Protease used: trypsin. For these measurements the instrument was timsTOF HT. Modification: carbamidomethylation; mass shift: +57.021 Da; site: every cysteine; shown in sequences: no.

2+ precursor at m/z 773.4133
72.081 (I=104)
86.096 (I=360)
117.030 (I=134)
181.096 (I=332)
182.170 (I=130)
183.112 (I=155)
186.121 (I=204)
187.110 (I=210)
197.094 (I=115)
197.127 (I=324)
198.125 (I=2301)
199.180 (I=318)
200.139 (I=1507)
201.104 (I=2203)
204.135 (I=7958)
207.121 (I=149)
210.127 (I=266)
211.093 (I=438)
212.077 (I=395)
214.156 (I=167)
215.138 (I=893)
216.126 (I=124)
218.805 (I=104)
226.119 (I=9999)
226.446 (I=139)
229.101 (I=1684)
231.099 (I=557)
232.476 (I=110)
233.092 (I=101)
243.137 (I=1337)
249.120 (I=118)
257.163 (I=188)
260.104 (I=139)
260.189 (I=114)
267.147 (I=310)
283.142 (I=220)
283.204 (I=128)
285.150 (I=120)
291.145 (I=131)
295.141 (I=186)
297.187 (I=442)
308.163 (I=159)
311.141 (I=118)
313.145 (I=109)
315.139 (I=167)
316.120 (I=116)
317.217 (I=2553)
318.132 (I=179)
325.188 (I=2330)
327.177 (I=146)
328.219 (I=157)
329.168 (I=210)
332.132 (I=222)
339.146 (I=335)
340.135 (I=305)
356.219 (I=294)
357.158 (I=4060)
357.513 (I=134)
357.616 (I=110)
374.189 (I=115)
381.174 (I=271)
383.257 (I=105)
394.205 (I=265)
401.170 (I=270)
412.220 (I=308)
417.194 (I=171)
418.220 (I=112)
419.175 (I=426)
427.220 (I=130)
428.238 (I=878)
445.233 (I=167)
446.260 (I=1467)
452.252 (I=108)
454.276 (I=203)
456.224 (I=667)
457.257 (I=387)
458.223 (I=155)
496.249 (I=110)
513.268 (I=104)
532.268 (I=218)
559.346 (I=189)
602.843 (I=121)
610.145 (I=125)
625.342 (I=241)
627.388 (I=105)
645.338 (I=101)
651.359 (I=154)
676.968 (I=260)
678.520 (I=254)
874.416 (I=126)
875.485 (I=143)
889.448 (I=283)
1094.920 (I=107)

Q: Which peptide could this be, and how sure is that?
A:
  MPQVSTETLLEIGK, probability 99%

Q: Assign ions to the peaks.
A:
72.081,imm. V
86.096,imm. L/I
187.110,y2-NH3+
197.127,int(TL-H2O)
198.125,int(PQ-CO)
201.104,a2+
204.135,y2+
211.093,b2-H2O+
215.138,int(TL)
226.119,int(PQ)
229.101,b2+
231.099,int(TE)
317.217,y3+
318.132,int(STE)
325.188,int(PQV)
329.168,a3+
339.146,b3-H2O+
340.135,b3-NH3+
356.219,int(LLE)
357.158,b3+
412.220,int(PQVS)
419.175,int(STET)
446.260,y4+
456.224,b4+
513.268,int(PQVST)
559.346,y5+

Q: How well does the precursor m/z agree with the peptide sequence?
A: The error is 0.0 ppm, given a calculated m/z of 773.4133.

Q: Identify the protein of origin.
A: Albumin (LOC106041911, A0A8B9EC57, Anser cygnoides), residues 443 to 456.

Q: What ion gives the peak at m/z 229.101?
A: The signal at m/z 229.101 corresponds to b2+, namely the first 2 residues (MP), charge 1+.